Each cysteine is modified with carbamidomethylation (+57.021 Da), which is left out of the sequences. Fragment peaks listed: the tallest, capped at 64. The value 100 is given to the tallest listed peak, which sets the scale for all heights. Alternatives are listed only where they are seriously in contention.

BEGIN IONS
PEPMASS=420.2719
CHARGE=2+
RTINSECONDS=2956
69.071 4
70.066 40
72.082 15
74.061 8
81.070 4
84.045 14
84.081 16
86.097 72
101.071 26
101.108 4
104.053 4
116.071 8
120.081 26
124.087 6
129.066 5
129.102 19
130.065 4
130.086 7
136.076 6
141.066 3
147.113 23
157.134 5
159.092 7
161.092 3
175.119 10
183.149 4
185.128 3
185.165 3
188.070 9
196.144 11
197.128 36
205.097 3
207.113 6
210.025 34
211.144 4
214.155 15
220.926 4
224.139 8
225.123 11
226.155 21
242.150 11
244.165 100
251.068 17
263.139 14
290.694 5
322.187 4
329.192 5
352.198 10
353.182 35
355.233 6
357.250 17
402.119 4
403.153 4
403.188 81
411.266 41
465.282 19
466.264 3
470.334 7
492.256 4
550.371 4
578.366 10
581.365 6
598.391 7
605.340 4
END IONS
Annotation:
mz,ion
147.113,y(1)
244.165,y(2)
357.250,y(3)
470.334,y(4)
598.391,y(5)
242.150,b(2)
129.102,y(1)-H2O
130.086,y(1)-NH3
226.155,y(2)-H2O
581.365,y(5)-NH3
224.139,b(2)-H2O
225.123,b(2)-NH3
352.198,b(3)-H2O
353.182,b(3)-NH3
465.282,b(4)-H2O
466.264,b(4)-NH3
578.366,b(5)-H2O
101.071,a(1)
214.155,a(2)
411.266,prec-H2O(2+)
183.149,internal LP-CO
211.144,internal LP
355.233,internal LQL
70.066,Imm-P
84.045,Imm-Q-NH3
84.081,Imm-K-NH3
86.097,Imm-L/I
101.108,Imm-K
Best candidate: QLQLLPK (high)
Modified residues: none
Calculated monoisotopic mass: 838.5276 Da
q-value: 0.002
Organism: Porites lobata

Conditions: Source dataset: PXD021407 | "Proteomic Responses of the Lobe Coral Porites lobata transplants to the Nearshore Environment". The material is from Porites lobata. The sample: material: coral fragment; extract: host S9 post-mitochondrial protein fraction, tryptic digest. Digestion of the proteins employed trypsin. Acquisition details: instrument Q Exactive, fragmentation HCD.